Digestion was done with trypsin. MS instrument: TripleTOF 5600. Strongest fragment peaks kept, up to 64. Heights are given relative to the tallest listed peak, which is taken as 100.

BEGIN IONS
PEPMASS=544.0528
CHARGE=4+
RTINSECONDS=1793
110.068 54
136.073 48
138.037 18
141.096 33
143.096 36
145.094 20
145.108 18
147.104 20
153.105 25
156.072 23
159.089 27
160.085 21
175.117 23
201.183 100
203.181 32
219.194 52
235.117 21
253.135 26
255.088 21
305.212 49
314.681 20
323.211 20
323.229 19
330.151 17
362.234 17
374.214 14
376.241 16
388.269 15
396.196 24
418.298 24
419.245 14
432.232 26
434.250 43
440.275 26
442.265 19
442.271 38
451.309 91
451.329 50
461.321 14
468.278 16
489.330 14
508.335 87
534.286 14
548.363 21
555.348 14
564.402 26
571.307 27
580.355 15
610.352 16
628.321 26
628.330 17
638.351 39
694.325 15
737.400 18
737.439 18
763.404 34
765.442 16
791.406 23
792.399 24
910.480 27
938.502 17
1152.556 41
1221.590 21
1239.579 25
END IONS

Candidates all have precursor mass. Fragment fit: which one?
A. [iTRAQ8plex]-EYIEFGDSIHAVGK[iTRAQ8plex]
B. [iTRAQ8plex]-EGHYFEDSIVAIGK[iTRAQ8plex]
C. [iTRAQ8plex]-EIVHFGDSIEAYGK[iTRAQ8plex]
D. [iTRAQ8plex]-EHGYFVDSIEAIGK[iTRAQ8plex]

D fits best.

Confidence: secure
Explained peaks: 451.309 -> y1; 508.335 -> y2; 434.250 -> b1; 571.307 -> b2; 628.330 -> b3; 396.196 -> b4++; 1152.556 -> b7; 1239.579 -> b8; 1221.590 -> b8-H2O; 110.068 -> imm. H; 136.073 -> imm. Y; 305.212 -> tag ion